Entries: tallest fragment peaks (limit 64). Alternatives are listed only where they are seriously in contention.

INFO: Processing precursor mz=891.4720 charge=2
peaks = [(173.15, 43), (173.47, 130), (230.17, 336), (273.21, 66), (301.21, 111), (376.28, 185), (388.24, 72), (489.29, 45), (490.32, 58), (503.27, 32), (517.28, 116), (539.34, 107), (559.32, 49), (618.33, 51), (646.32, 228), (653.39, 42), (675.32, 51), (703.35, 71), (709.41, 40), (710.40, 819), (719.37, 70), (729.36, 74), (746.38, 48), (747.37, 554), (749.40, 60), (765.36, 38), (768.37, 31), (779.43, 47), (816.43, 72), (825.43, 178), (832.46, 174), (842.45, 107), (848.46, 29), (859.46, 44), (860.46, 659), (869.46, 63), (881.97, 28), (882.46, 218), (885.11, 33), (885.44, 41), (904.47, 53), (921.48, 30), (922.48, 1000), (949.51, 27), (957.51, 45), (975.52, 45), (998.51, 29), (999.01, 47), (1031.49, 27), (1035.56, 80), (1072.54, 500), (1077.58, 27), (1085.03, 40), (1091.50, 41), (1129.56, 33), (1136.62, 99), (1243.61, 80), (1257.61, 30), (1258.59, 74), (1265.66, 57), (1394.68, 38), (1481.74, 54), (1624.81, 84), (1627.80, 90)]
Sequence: [+229.1629]-ASEETLPN[+0.9840]GNYK[+229.1629] [high]
Theoretical neutral mass: 1780.9249 Da
Share of listed intensity explained: 78%
Bond coverage: 11 of 11
From protein: Pherophorin domain-containing protein (CHLRE_07g330750v5, A0A2K3DJV6)
Residues: 70-81
Protein's organism: Chlamydomonas reinhardtii
Order not fixed by the main ion series: none
Annotated peaks: 230.17: intact tag, 273.21: a1, 301.21: b1, 376.28: y1, 388.24: b2, 489.29: a3, 517.28: b3, 539.34: y2, 618.33: a4, 646.32: b4, 653.39: y3, 710.40: y4, 719.37: a5, 729.36: b5-H2O, 747.37: b5, 825.43: y5, 832.46: a6, 842.45: b6-H2O, 860.46: b6, 882.46: prec-H2O^2, 922.48: y6, 957.51: b7, 1035.56: y7, 1072.54: b8, 1129.56: b9, 1136.62: y8, 1243.61: b10, 1265.66: y9, 1481.74: y11

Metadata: The sample was sourced from Chlamydomonas reinhardtii. The sample: material: extracellular vesicles from culture medium. The protein sample was treated with trypsin for digestion. Peptides were fragmented with HCD and the spectra were recorded on Orbitrap Fusion.